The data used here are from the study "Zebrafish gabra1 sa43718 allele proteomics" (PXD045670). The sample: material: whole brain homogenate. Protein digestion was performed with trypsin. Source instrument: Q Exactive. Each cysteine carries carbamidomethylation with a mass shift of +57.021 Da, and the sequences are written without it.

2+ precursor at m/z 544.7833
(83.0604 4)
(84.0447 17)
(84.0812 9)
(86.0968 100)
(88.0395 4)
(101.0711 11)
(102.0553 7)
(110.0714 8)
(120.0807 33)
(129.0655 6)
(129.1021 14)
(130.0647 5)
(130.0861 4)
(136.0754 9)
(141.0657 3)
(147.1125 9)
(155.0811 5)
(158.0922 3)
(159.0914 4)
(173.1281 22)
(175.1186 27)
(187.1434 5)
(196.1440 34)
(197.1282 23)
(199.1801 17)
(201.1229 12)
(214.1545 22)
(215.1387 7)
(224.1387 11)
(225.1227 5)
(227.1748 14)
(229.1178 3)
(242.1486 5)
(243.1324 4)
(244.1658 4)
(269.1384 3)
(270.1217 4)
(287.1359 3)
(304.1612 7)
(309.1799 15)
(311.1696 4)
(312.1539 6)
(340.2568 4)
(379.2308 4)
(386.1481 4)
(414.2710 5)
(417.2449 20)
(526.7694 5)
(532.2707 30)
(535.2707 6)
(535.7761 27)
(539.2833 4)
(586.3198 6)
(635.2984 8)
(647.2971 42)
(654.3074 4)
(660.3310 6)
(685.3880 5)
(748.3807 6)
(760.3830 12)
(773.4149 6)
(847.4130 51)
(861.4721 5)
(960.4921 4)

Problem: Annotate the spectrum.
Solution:
- 175.1186: y1
- 304.1612: y2
- 417.2449: y3
- 532.2707: y4
- 647.2971: y5
- 760.3830: y6
- 847.4130: y7
- 960.4921: y8
- 242.1486: b2
- 158.0922: y1-17
- 287.1359: y2-17
- 224.1387: b2-18
- 225.1227: b2-17
- 311.1696: b3-18
- 312.1539: b3-17
- 539.2833: b5-18
- 654.3074: b6-18
- 101.0711: a1
- 214.1545: a2
- 535.7761: precursor-18^2
- 173.1281: int(LS-28)
- 201.1229: int(LS)
- 215.1387: int(IE-28)
- 229.1178: int(LD)
- 243.1324: int(IE)
- 84.0447: imm. E-18
- 86.0968: imm. L/I
- 88.0395: imm. D
- 102.0553: imm. E

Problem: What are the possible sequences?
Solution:
1) QLSLDDIER	99%

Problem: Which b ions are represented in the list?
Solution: b2.

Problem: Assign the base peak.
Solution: What appears at m/z 86.0968 is imm. L/I, namely the immonium ion of leucine or isoleucine.